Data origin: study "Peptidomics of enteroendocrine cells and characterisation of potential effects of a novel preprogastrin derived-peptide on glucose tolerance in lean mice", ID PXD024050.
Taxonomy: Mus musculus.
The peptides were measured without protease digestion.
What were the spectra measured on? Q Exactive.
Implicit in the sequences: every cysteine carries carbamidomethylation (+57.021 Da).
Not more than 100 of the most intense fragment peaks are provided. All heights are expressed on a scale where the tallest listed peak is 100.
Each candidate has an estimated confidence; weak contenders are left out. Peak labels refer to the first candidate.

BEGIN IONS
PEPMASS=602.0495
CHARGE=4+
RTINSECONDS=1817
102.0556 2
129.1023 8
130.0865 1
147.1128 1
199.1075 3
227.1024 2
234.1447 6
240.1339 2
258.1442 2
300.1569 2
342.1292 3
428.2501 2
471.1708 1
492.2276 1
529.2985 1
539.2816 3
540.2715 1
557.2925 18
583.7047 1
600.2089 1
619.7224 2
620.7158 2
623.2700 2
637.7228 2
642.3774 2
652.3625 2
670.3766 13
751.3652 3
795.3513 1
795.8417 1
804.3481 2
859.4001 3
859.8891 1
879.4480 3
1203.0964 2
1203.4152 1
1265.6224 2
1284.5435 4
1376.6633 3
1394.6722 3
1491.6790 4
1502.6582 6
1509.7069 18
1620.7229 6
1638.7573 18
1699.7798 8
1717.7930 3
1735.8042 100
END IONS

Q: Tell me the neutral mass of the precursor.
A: 2404.169 Da. Working: subtract the proton mass 1.00728 from the m/z, then multiply by 4.

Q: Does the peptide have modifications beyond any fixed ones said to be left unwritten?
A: No.

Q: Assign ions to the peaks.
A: 147.1128 (y1 +K); 234.1447 (y2 +S); 492.2276 (y4 +EE); 623.2700 (y5 +M); 751.3652 (y6 +K); 1394.6722 (y11); 1509.7069 (y12 +D); 1638.7573 (y13 +E); 1735.8042 (y14 +P); 258.1442 (b2 +KE); 428.2501 (b4 +GL); 557.2925 (b5 +E); 670.3766 (b6 +L); 129.1023 (y1-H2O); 130.0865 (y1-NH3); 1376.6633 (y11-H2O); 1717.7930 (y14-H2O); 859.4001 (y14-H2O^2); 859.8891 (y14-NH3^2); 240.1339 (b2-H2O); 539.2816 (b5-H2O); 540.2715 (b5-NH3); 652.3625 (b6-H2O); 529.2985 (a5); 642.3774 (a6); 1203.0964 (precursor^2); 199.1075 (internal PE-CO); 227.1024 (internal PE); 300.1569 (internal EGL); 342.1292 (internal PED); 471.1708 (internal PEDE); 102.0556 (Imm-E)

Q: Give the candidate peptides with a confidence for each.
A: KEGLELPEDEEEKKKMEESK, near certain

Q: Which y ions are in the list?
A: y1, y2, y4, y5, y6, y11, y12, y13 and y14.